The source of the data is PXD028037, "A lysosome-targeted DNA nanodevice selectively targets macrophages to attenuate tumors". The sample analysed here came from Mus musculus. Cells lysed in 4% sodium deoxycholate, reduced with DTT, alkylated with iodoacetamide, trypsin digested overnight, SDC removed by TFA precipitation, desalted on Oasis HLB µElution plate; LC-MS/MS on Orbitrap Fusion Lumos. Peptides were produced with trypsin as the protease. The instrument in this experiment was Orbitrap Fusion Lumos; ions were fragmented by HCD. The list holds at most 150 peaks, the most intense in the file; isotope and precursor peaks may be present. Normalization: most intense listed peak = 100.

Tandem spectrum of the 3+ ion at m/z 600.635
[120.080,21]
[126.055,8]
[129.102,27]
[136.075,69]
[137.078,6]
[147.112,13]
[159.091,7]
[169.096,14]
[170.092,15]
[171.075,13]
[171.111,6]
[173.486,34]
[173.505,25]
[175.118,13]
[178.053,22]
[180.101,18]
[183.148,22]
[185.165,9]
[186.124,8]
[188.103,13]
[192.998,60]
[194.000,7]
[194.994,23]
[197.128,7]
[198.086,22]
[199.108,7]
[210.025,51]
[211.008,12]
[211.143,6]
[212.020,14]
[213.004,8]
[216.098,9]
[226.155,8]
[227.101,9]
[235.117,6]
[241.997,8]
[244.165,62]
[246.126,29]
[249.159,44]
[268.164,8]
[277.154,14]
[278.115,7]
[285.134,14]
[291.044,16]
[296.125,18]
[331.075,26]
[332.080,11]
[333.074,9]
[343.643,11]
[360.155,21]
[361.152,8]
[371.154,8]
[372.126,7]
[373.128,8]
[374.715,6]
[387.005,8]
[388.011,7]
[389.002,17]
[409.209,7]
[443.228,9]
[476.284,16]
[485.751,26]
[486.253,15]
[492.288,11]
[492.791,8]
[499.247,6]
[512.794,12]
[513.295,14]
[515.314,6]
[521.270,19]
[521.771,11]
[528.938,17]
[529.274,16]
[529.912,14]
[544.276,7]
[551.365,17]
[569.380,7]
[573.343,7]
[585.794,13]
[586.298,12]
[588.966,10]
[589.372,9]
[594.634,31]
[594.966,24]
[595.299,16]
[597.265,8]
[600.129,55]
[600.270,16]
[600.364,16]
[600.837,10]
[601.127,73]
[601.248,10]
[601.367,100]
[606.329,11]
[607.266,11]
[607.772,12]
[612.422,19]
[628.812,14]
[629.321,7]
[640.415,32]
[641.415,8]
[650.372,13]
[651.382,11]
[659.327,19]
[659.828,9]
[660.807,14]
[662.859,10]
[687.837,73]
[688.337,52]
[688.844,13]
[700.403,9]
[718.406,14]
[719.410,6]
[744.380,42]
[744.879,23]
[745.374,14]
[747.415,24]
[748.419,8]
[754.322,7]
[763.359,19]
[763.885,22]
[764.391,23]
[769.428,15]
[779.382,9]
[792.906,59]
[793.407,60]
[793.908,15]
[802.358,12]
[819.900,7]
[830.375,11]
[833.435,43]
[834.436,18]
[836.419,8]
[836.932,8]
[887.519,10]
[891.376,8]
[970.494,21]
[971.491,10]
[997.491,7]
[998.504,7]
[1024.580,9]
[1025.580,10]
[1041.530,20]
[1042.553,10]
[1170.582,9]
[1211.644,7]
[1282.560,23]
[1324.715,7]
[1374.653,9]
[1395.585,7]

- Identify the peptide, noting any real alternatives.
  QSPLGFEAHDEITVTR
Assignment confidence: very strong

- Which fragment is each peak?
  175.118 y1 | 476.284 y4 | 589.372 y5 | 718.406 y6 | 833.435 y7 | 970.494 y8 | 485.751 y8++ | 1041.530 y9 | 521.270 y9++ | 1170.582 y10 | 585.794 y10++ | 659.327 y11++ | 1374.653 y12 | 687.837 y12++ | 744.380 y13++ | 792.906 y14++ | 528.938 y14+++ | 836.419 y15++ | 216.098 b2 | 700.403 y6-H2O | 198.086 b2-H2O | 296.125 b3-NH3 | 409.209 b4-NH3 | 597.265 b11-H2O++ | 188.103 a2 | 594.634 prec-H2O+++ | 268.164 int PLG | 544.276 int PLGFE | 120.080 imm(F) | 486.253 y8++ M+1 | 521.771 y9++ M+1 | 529.274 y14+++ M+1 | 586.298 y10++ M+1 | 594.966 prec-H2O+++ M+1 | 595.299 prec-H2O+++ M+2 | 659.828 y11++ M+1 | 688.337 y12++ M+1 | 688.844 y12++ M+2 | 719.410 y6 M+1 | 744.879 y13++ M+1 | 793.407 y14++ M+1 | 793.908 y14++ M+2 | 834.436 y7 M+1 | 971.491 y8 M+1